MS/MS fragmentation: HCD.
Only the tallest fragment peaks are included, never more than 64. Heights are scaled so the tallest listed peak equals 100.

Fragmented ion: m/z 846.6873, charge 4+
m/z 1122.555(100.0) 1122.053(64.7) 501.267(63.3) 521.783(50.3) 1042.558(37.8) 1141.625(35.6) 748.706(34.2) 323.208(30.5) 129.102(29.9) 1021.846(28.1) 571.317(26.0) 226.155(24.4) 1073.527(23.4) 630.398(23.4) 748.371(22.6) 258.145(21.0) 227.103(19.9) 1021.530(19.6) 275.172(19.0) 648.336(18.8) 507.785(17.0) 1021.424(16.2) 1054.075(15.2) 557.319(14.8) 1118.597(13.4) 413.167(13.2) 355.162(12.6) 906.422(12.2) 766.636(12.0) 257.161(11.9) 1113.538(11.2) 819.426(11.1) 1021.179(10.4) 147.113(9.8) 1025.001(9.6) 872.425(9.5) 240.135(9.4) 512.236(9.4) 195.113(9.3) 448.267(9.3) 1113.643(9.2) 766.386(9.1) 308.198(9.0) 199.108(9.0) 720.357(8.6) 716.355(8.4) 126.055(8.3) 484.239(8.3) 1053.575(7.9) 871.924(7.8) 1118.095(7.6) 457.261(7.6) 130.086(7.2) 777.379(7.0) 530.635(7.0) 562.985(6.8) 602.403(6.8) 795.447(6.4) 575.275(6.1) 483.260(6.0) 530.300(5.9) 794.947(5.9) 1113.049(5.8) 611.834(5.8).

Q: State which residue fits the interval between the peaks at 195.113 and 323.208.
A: Measured gap 128.095 versus residue mass 128.095: a match to lysine (K).

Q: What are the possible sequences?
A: PPKPPLPEGEVPPPRPPPPEEKDEEFPEQK (prob. 0.99)

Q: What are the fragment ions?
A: 129.102: y1-H2O; 130.086: y1-NH3; 147.113: y1; 195.113: b2; 199.108: int PE-CO; 226.155: int PK; 227.103: int PE; 257.161: y2-H2O; 258.145: y2-NH3; 275.172: y2; 308.198: int PPL; 323.208: b3; 355.162: int PEQ; 413.167: int PEGE; 448.267: int PPPR; 457.261: b9++; 483.260: y4-H2O; 484.239: y4-NH3; 501.267: y4; 512.236: int PEGEV; 521.783: b10++; 530.300: b15+++; 530.635: b15+++ 13C; 571.317: b11++; 575.275: y9++; 602.403: a6; 630.398: b6; 648.336: y5; 748.371: y19+++; 748.706: y19+++ 13C; 777.379: y6; 794.947: b15++; 795.447: b15++ 13C; 906.422: y7; 1021.179: y27+++; 1025.001: y17++; 1042.558: b10; 1053.575: b20++; 1054.075: b20++ 13C; 1073.527: y18++; 1113.049: y19-H2O++; 1113.538: y19-NH3++; 1118.095: b21++; 1118.597: b21++ 13C; 1122.053: y19++; 1122.555: y19++ 13C; 1141.625: b11

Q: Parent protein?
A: Vinculin (VCL, P18206), residues 860 to 889.

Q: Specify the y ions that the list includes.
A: y1, y2, y4, y5, y6, y7, y9, y17, y18, y19 and y27.

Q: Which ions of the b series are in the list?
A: b2, b3, b6, b9, b10, b11, b15, b20 and b21.